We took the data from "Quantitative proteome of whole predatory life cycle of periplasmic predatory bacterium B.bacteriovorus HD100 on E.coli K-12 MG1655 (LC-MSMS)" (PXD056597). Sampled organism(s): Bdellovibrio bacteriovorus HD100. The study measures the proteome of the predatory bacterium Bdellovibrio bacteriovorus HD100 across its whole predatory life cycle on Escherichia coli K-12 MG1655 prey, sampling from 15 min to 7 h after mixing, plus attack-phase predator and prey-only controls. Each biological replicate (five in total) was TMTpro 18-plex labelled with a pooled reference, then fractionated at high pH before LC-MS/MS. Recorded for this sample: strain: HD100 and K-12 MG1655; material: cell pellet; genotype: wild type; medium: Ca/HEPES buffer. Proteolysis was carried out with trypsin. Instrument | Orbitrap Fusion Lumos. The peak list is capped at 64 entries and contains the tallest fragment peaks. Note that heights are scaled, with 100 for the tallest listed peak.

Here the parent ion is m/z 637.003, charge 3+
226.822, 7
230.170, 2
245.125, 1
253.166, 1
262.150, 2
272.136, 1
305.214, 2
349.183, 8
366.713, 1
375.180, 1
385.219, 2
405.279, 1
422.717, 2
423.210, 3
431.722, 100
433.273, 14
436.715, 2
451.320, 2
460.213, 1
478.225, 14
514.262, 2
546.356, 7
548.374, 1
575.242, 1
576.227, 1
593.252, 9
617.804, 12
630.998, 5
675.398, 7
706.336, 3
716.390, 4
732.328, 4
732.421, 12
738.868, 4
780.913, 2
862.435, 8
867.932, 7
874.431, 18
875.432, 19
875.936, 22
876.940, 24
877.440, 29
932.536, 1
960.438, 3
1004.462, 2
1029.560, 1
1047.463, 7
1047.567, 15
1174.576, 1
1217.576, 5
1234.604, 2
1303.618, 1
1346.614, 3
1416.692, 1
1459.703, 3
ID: [TMTpro]-QIEGISDIRDESSR 99%
Elemental formula: C72[13C]7H134N22[15N]2O30
Calculated mass: 1907.9873 Da
Cleavages seen: 11 of 13
Protein: DNA gyrase subunit A (gyrA, Q6MRR7)
Residues: 285-298
Taxon: Bdellovibrio bacteriovorus
Measured neutral mass: 1907.987 Da
Order not shown by the fragments: I5-S6, S13-R14
Matched peaks:
262.150  y2 +SR
349.183  y3 +S
478.225  y4 +E
593.252  y5 +D
375.180  y6^2 +R
862.435  y7 +I
431.722  y7^2
1234.604  y11
617.804  y11^2
738.868  y13^2 +IE
433.273  b1 +[TMTpro]-Q
546.356  b2 +I
675.398  b3 +E
732.421  b4 +G
932.536  b6 +IS
1047.567  b7 +D
716.390  b10^2 +IRD
780.913  b11^2 +E
245.125  y2-NH3
460.213  y4-H2O
575.242  y5-H2O
576.227  y5-NH3
732.328  y6-NH3
422.717  y7-H2O^2
423.210  y7-NH3^2
960.438  y8-NH3
1047.463  y9-NH3
1217.576  y11-NH3
1346.614  y12-NH3
1459.703  y13-NH3
1029.560  b7-H2O
405.279  a1
630.998  prec-H2O^3
272.136  int RD
385.219  int DIR
514.262  int IRDE
305.214  cleaved tag